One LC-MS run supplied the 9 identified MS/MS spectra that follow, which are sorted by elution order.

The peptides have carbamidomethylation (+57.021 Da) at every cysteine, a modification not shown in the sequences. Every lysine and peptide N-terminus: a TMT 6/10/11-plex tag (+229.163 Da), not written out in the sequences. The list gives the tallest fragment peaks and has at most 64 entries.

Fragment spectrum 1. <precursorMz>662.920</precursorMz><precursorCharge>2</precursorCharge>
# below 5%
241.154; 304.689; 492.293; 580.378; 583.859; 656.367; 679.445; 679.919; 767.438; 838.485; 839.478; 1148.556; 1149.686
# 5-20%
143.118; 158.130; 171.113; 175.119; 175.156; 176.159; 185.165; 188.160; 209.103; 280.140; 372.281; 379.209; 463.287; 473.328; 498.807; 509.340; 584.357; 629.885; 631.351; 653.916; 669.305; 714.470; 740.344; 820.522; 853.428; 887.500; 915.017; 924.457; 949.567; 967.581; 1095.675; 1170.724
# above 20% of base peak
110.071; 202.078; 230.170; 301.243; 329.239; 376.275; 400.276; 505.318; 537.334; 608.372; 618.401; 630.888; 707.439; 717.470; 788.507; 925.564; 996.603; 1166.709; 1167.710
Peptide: VAHAVLEK, almost certain
Modified residues: only the fixed ones | Protein match: Hexitol phosphatase HxpB (hxpB, A0A411DSV5) | Stretches of unproven order: none
Fragment assignments: 110.07 (immonium H) | 143.12 (int(AV-CO)) | 171.11 (int(AV)) | 209.10 (int(AH)) | 230.17 (cleaved tag) | 280.14 (int(AHA)) | 301.24 (a(1)) | 304.69 (b(4)++) | 329.24 (b(1)) | 372.28 (a(2)) | 376.28 (y(1)) | 379.21 (int(AHAV)) | 400.28 (b(2)) | 463.29 (y(6)++) | 498.81 (y(7)++) | 505.32 (y(2)) | 509.34 (a(3)) | 537.33 (b(3)) | 580.38 (a(4)) | 608.37 (b(4)) | 618.40 (y(3)) | 653.92 (prec-H2O++) | 679.45 (a(5)) | 707.44 (b(5)) | 717.47 (y(4)) | 788.51 (y(5)) | 820.52 (b(6)) | 925.56 (y(6)) | 949.57 (b(7)) | 996.60 (y(7))

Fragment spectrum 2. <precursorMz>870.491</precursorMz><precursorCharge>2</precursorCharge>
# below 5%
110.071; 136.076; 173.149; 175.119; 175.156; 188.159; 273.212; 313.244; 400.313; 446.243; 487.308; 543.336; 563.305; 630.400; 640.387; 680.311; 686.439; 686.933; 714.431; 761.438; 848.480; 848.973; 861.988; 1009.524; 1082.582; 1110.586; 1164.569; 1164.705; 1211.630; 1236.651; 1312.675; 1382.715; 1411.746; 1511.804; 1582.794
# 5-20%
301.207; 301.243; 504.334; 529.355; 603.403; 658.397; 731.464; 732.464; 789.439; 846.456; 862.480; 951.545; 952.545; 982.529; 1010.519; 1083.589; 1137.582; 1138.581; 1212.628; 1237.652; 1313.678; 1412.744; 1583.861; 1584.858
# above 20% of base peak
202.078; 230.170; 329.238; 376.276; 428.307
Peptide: VVTEMGYQVQK, almost certain
Modified residues: only the fixed ones | Stretches of unproven order: none
Fragment assignments: 136.08 (immonium Y) | 230.17 (cleaved tag) | 301.24 (a(1)) | 329.24 (b(1)) | 376.28 (y(1)) | 400.31 (a(2)) | 428.31 (b(2)) | 487.31 (y(2)-NH3) | 504.33 (y(2)) | 529.36 (b(3)) | 603.40 (y(3)) | 630.40 (a(4)) | 640.39 (b(4)-H2O) | 658.40 (b(4)) | 714.43 (y(4)-NH3) | 731.46 (y(4)) | 761.44 (a(5)) | 789.44 (b(5)) | 846.46 (b(6)) | 951.55 (y(6)) | 1009.52 (b(7)) | 1010.52 (b(7) M+1) | 1082.58 (y(7)) | 1137.58 (b(8)) | 1211.63 (y(8)) | 1236.65 (b(9)) | 1312.68 (y(9)) | 1411.75 (y(10))

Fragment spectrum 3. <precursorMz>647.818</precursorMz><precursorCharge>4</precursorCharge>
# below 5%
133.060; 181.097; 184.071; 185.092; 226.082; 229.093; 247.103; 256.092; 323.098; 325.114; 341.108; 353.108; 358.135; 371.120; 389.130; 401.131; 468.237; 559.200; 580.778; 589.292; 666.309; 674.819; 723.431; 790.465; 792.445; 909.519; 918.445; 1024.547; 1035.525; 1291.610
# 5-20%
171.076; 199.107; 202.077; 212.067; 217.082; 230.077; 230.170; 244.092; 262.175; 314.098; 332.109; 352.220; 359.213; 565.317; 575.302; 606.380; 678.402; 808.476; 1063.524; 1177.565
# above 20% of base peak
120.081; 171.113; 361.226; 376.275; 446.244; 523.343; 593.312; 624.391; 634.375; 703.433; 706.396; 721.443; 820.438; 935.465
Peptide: ESFINDQNNGTDDTSPTFK, almost certain
Modified residues: only the fixed ones | Stretches of unproven order: G10-D12
Fragment assignments: 120.08 (immonium F) | 171.11 (int(PT-CO)) | 181.10 (int(PT-H2O)) | 185.09 (int(SP)) | 199.11 (int(PT)) | 217.08 (int(TD)) | 229.09 (int(NN)) | 230.08 (int(ND)) | 230.17 (cleaved tag) | 244.09 (int(DQ)) | 262.18 (y(2)++) | 314.10 (int(TDD-H2O)) | 332.11 (int(TDD)) | 352.22 (y(4)-H2O++) | 358.14 (int(NDQ)) | 359.21 (b(1)) | 361.23 (y(4)++) | 376.28 (y(1)) | 389.13 (int(GTDD)) | 446.24 (b(2)) | 523.34 (y(2)) | 565.32 (a(3)) | 575.30 (b(3)-H2O) | 593.31 (b(3)) | 606.38 (y(3)-H2O) | 624.39 (y(3)) | 678.40 (a(4)) | 703.43 (y(4)-H2O) | 706.40 (b(4)) | 721.44 (y(4)) | 790.47 (y(5)-H2O) | 792.45 (a(5)) | 808.48 (y(5)) | 820.44 (b(5)) | 909.52 (y(6)) | 918.45 (b(6)-NH3) | 935.47 (b(6)) | 1024.55 (y(7)) | 1035.53 (a(7)) | 1063.52 (b(7)) | 1177.57 (b(8)) | 1291.61 (b(9))

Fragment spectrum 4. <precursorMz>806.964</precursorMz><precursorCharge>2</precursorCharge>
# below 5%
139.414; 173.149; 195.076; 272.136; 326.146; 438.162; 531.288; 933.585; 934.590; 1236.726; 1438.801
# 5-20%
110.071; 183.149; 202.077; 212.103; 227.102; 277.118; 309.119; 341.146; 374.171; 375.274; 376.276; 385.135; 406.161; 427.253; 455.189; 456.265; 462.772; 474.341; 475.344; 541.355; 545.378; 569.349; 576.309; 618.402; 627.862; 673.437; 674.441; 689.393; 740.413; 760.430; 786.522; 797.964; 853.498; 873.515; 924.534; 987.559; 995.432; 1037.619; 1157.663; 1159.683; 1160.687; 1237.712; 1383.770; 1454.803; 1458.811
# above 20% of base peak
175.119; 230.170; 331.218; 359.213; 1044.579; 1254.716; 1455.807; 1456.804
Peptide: EPIGNLALSNSIR, almost certain
Modified residues: only the fixed ones | Protein match: SDR family oxidoreductase (EU348_11450, A0A411DN09) | Stretches of unproven order: S9-I12
Fragment assignments: 175.12 (y(1)) | 230.17 (cleaved tag) | 331.22 (a(1)) | 359.21 (b(1)) | 456.27 (b(2)) | 541.36 (a(3)) | 569.35 (b(3)) | 576.31 (y(5)) | 627.86 (y(12)++) | 689.39 (y(6)) | 740.41 (b(5)) | 760.43 (y(7)) | 797.96 (prec-H2O++) | 853.50 (b(6)) | 873.52 (y(8)) | 924.53 (b(7)) | 987.56 (y(9)) | 1037.62 (b(8)) | 1044.58 (y(10)) | 1157.66 (y(11)) | 1254.72 (y(12)) | 1438.80 (b(12))

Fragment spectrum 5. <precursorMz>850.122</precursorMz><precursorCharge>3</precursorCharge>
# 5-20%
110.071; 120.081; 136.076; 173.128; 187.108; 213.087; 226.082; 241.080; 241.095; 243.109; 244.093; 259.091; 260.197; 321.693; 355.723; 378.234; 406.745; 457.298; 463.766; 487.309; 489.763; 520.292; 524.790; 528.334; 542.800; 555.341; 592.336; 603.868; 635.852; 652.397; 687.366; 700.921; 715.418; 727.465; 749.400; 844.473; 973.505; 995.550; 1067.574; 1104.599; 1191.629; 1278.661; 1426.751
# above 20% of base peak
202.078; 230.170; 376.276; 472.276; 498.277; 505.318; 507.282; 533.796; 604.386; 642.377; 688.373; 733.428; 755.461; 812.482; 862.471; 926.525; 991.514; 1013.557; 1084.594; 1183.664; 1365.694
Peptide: INANIGNSAVSSSIEEEVEK, almost certain
Modified residues: only the fixed ones | Stretches of unproven order: I1-N2
Fragment assignments: 187.11 (int(VS)) | 230.17 (cleaved tag) | 241.08 (int(EE-H2O)) | 259.09 (int(EE)) | 376.28 (y(1)) | 457.30 (b(2)) | 487.31 (y(2)-H2O) | 505.32 (y(2)) | 528.33 (b(3)) | 604.39 (y(3)) | 642.38 (b(4)) | 715.42 (y(4)-H2O) | 727.47 (a(5)) | 733.43 (y(4)) | 755.46 (b(5)) | 812.48 (b(6)) | 862.47 (y(5)) | 926.53 (b(7)) | 973.51 (y(6)-H2O) | 991.51 (y(6)) | 995.55 (b(8)-H2O) | 1013.56 (b(8)) | 1067.57 (b(9)-NH3) | 1084.59 (b(9)) | 1104.60 (y(7)) | 1183.66 (b(10)) | 1191.63 (y(8)) | 1278.66 (y(9)) | 1365.69 (y(10)) | 1426.75 (b(13)-H2O)

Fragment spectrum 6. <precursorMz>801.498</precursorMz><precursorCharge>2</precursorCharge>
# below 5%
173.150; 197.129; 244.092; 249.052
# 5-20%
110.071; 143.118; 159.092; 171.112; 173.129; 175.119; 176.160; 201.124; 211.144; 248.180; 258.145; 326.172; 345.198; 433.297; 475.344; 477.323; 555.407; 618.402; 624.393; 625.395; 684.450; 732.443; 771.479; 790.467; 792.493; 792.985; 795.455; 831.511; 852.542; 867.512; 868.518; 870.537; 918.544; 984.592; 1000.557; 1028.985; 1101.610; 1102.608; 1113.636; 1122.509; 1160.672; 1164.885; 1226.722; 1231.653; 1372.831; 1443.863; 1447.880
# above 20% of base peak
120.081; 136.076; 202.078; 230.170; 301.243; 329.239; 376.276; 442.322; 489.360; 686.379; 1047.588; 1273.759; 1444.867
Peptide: VIIESVNELK, almost certain
Modified residues: only the fixed ones | Stretches of unproven order: none
Fragment assignments: 230.17 (cleaved tag) | 244.09 (int(NE)) | 301.24 (a(1)) | 329.24 (b(1)) | 376.28 (y(1)) | 442.32 (b(2)) | 489.36 (y(2)) | 555.41 (b(3)) | 618.40 (y(3)) | 684.45 (b(4)) | 732.44 (y(4)) | 771.48 (b(5)) | 792.49 (prec-H2O++) | 792.99 (prec-NH3++) | 831.51 (y(5)) | 852.54 (b(6)-H2O) | 918.54 (y(6)) | 984.59 (b(7)) | 1047.59 (y(7)) | 1113.64 (b(8)) | 1160.67 (y(8)) | 1226.72 (b(9)) | 1273.76 (y(9))

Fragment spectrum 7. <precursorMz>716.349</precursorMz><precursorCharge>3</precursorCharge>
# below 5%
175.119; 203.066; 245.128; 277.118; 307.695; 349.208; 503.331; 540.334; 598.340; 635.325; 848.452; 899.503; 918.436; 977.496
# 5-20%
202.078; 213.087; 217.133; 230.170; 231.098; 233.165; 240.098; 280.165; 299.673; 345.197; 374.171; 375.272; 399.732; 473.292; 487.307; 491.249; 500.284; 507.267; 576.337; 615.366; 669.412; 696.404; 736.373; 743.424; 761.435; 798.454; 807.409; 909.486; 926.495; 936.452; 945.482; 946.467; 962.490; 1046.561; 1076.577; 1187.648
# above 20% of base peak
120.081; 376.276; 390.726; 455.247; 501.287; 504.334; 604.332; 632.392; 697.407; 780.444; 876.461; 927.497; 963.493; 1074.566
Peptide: NM[Oxidation]IPFESFEATQFNAR, almost certain
Modified residues: oxidation on M2 | Stretches of unproven order: N1-M2, P4-F5, S7-F8, F13-A15
Fragment assignments: 120.08 (immonium F) | 175.12 (y(1)) | 230.17 (cleaved tag) | 374.17 (int(PFE)) | 491.25 (b(2)) | 507.27 (y(4)) | 540.33 (b(3)-CH4SO) | 576.34 (a(3)) | 604.33 (b(3)) | 635.33 (y(5)) | 736.37 (y(6)) | 807.41 (y(7)) | 848.45 (b(5)) | 918.44 (y(8)-H2O) | 936.45 (y(8)) | 977.50 (b(6))

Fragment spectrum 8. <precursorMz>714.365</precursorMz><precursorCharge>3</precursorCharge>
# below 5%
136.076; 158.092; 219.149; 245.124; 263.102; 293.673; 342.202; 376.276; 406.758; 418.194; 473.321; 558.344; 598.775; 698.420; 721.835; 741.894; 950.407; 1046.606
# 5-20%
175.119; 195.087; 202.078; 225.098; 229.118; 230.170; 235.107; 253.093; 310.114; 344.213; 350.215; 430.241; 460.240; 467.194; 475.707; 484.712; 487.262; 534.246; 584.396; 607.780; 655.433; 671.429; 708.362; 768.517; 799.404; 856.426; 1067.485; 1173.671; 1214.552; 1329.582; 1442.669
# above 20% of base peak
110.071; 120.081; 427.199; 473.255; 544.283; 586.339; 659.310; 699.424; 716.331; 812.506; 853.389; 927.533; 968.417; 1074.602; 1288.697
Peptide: NELIIDFVDHGDGGPASR, almost certain
Modified residues: only the fixed ones | Protein match: Siderophore-interacting protein (EU348_09345, A0A411DLY3) | Stretches of unproven order: P15-S17
Fragment assignments: 110.07 (immonium H) | 120.08 (immonium F) | 158.09 (y(1)-NH3) | 175.12 (y(1)) | 195.09 (int(HG)) | 225.10 (int(DH-CO)) | 229.12 (int(ID)) | 230.17 (cleaved tag) | 235.11 (int(DF-CO)) | 245.12 (y(2)-NH3) | 253.09 (int(DH)) | 263.10 (int(DF)) | 310.11 (int(DHG)) | 342.20 (int(IID)) | 344.21 (b(1)) | 418.19 (y(9)-H2O++) | 427.20 (y(9)++) | 430.24 (y(4)) | 473.26 (b(2)) | 475.71 (y(10)-H2O++) | 484.71 (y(10)++) | 487.26 (y(5)) | 534.25 (y(11)++) | 544.28 (y(6)) | 558.34 (a(3)) | 586.34 (b(3)) | 598.78 (y(12)-H2O++) | 607.78 (y(12)++) | 659.31 (y(7)) | 671.43 (a(4)) | 699.42 (b(4)) | 708.36 (prec-H2O+++) | 716.33 (y(8)) | 721.84 (y(14)++) | 741.89 (b(11)++) | 799.40 (b(12)++) | 812.51 (b(5)) | 853.39 (y(9)) | 856.43 (b(14)++) | 927.53 (b(6)) | 950.41 (y(10)-H2O) | 968.42 (y(10)) | 1046.61 (a(7)) | 1067.49 (y(11)) | 1074.60 (b(7)) | 1173.67 (b(8)) | 1214.55 (y(12)) | 1288.70 (b(9)) | 1329.58 (y(13)) | 1442.67 (y(14))

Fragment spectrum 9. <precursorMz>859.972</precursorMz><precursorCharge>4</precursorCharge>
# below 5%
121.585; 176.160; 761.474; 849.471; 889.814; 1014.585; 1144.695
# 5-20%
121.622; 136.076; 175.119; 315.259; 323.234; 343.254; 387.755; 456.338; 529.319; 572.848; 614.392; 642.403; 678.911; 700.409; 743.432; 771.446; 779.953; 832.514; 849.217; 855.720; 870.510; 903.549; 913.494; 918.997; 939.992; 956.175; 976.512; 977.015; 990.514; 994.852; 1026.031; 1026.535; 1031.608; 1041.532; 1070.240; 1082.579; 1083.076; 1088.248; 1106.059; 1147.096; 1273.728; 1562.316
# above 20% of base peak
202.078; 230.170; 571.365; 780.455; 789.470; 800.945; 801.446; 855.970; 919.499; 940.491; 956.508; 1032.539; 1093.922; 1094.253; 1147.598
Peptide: LLDEAVKEEDYDTALEIQEEIKR, almost certain
Modified residues: only the fixed ones | Protein match: Bifunctional nuclease family protein (EU348_02620, A0A411DIA6) | Stretches of unproven order: Y11-D12, I21-K22
Fragment assignments: 136.08 (immonium Y) | 175.12 (y(1)) | 230.17 (cleaved tag) | 315.26 (a(1)) | 323.23 (y(3)++) | 343.25 (b(1)) | 387.76 (y(4)++) | 456.34 (b(2)) | 571.37 (b(3)) | 572.85 (y(7)++) | 614.39 (b(7)++) | 678.91 (b(8)++) | 700.41 (b(4)) | 743.43 (b(9)++) | 771.45 (b(5)) | 779.95 (y(11)++) | 780.46 (y(11)++ M+1) | 800.95 (b(10)++) | 801.45 (b(10)++ M+1) | 855.72 (prec-NH3++++) | 855.97 (prec-NH3++++ M+1) | 870.51 (b(6)) | 903.55 (y(5)) | 919.00 (y(13)++) | 919.50 (y(13)++ M+1) | 939.99 (b(12)++) | 940.49 (b(12)++ M+1) | 956.18 (y(20)+++) | 976.51 (y(14)++) | 977.02 (y(14)++ M+1) | 990.51 (b(13)++) | 1014.59 (y(6)-NH3) | 1026.03 (b(14)++) | 1026.54 (b(14)++ M+1) | 1031.61 (y(6)) | 1082.58 (b(15)++) | 1083.08 (b(15)++ M+1) | 1088.25 (b(22)+++) | 1144.70 (y(7)) | 1147.10 (b(16)++) | 1147.60 (b(16)++ M+1) | 1273.73 (y(8))

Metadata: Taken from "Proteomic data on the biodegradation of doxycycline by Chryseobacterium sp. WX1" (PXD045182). The sample is from Chryseobacterium sp. P567. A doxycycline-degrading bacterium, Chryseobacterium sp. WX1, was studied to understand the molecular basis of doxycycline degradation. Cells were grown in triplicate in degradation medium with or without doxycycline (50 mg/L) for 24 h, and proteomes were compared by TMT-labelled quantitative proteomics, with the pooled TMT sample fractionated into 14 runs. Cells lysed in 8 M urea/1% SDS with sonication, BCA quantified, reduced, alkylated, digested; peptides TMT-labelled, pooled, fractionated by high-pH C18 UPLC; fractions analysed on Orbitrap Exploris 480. Recorded for this sample: strain: WX1; material: cells; time: 24 h; medium: doxycycline degradation medium. For digestion, trypsin was used. Precursors were fragmented using HCD; instrument: Orbitrap Exploris 480.